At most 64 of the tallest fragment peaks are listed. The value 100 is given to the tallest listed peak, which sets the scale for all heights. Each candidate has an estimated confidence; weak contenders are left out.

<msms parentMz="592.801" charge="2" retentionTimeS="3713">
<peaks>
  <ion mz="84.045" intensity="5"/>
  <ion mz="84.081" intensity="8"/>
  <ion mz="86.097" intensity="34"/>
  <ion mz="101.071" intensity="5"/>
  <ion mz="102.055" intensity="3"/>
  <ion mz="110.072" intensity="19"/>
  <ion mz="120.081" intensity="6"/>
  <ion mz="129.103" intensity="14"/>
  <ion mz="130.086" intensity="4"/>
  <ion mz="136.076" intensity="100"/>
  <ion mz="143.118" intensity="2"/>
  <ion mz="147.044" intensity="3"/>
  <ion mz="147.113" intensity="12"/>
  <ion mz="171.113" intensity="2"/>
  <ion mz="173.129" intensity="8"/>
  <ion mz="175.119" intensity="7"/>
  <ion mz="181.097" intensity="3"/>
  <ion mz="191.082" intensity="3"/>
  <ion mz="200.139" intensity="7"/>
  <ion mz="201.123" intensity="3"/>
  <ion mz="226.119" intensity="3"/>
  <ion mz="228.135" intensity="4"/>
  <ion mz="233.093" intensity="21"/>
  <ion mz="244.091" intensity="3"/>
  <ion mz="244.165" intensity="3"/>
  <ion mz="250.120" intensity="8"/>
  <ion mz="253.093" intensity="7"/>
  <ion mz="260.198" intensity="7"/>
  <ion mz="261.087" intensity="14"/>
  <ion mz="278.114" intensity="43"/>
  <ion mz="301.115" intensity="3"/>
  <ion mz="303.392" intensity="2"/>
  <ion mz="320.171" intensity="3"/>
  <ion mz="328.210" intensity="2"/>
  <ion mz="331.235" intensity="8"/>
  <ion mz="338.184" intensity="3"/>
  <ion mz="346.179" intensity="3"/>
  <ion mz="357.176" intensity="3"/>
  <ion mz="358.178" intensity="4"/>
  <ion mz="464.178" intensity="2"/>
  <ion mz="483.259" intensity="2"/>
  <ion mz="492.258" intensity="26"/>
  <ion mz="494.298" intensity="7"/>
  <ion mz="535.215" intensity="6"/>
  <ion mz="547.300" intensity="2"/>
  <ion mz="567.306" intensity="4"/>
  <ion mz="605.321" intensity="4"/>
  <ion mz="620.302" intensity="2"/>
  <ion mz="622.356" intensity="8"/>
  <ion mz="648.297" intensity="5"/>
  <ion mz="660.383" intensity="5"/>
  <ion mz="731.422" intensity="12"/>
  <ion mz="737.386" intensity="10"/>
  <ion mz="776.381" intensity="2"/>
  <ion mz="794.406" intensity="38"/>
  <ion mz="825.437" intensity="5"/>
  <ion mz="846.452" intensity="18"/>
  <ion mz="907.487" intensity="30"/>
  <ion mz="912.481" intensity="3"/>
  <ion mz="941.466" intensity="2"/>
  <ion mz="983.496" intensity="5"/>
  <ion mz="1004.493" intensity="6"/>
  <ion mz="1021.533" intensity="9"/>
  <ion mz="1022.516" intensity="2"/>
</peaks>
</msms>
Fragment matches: 84.045 [immonium Q-NH3], 84.081 [immonium K-NH3], 86.097 [immonium L/I], 101.071 [immonium Q], 129.103 [y1-H2O], 130.086 [y1-NH3], 136.076 [immonium Y], 143.118 [LG-CO internal], 147.113 [y1], 171.113 [LG internal], 200.139 [NL-CO internal], 228.135 [NL internal], 244.091 [DQ internal], 250.120 [a2], 260.198 [y2], 261.087 [b2-NH3], 278.114 [b2], 301.115 [GDQ internal], 331.235 [y3], 464.178 [GDQY internal], 494.298 [y4], 622.356 [y5], 737.386 [y6], 794.406 [y7], 907.487 [y8], 1021.533 [y9]
Sequences that fit:
* YNLGDQYALK (firm)
Intensity explained: 64% | Source protein: Dolichyl-diphosphooligosaccharide--protein glycosyltransferase subunit 1 (RPN1, P04843) | Organism: Homo sapiens | Peptide ends: one end was not made by the enzyme

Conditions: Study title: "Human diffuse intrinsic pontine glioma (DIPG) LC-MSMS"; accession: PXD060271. Biological source: Homo sapiens. The study examines how H3.3K27M oncohistones drive CREB5/ID1 expression to sustain stem-like states in diffuse intrinsic pontine glioma (DIPG) cells, and how CREB5 works with the chromatin remodeler BRG1. This dataset is an anti-Flag immunoprecipitation mass spectrometry experiment in DIPG cells, comparing a Flag-tagged bait with an empty vector control. The sample: material: cells; extract: anti-Flag immunoprecipitation. The peptides come from proteins digested with trypsin. Recorded with HCD fragmentation (instrument: Q Exactive HF).